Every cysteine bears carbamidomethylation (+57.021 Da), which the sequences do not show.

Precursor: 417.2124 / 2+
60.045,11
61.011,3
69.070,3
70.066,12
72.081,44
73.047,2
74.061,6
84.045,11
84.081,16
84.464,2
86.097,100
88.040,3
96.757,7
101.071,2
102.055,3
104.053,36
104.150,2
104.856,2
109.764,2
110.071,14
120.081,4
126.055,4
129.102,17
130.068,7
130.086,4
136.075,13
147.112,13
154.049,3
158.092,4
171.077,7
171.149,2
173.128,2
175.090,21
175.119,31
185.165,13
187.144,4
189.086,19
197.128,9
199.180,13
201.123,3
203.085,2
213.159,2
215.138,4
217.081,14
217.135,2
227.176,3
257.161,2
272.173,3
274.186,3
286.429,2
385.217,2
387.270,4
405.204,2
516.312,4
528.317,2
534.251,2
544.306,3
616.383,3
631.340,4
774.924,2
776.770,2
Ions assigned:
m/z 175.119: y1
m/z 274.186: y2
m/z 387.270: y3
m/z 516.312: y4
m/z 631.340: y5
m/z 203.085: b2
m/z 158.092: y1-17
m/z 257.161: y2-17
m/z 175.090: a2
m/z 185.165: int. LV-28
m/z 213.159: int. LV
m/z 72.081: imm V
m/z 84.045: imm E-18
m/z 86.097: imm L/I
m/z 88.040: imm D
m/z 102.055: imm E
m/z 104.053: imm M
Candidate: MADELVR (prob. 98%)
Mods: none
Theoretical neutral mass: 832.4113 Da
Matched intensity: 53%
Backbone bonds with an ion: 5 of 6
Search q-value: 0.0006
Protein match: Uncharacterized protein (TRIADDRAFT_38228, B3S7K8)
Position in protein: 48-54
Measured neutral mass: 832.410 Da

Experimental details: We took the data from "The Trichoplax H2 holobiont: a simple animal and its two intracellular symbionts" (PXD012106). Species sampled: Trichoplax sp. H2. The sample: material: whole animals. Digested with trypsin. The peptide ions were fragmented by HCD; the mass spectrometer was Q Exactive.